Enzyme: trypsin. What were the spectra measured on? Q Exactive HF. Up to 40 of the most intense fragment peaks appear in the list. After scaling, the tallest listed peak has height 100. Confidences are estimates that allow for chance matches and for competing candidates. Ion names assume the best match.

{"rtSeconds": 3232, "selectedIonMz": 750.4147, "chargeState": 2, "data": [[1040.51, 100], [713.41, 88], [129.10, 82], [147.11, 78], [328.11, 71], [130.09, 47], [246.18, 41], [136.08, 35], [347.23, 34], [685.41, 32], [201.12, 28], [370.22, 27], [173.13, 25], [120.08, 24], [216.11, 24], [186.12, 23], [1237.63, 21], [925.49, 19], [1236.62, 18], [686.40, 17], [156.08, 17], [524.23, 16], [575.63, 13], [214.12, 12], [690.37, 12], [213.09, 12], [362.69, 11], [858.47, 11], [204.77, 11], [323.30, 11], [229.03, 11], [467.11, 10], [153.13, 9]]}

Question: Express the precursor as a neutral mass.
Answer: 1498.815 Da [(m/z − 1.00728) × 2].

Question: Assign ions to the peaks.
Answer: y1 +K at 147.11; y2 +V at 246.18; y3 +T at 347.23; y6 +DDI at 690.37; b2 +NV at 214.12; b3 +R at 370.22; b6 +FPV at 713.41; b8 +PD at 925.49; b9 +D at 1040.51; y1-H2O at 129.10; y1-NH3 at 130.09; b11-H2O at 1236.62; b11-NH3 at 1237.63; a2 at 186.12; a6 at 685.41; int. TV-CO at 173.13; int. TV at 201.12; int. PD at 213.09; int. PDD at 328.11; int. PVPDD at 524.23; imm(F) at 120.08

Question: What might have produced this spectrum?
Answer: NVRFPVPDDITVK
Assignment confidence: 0.99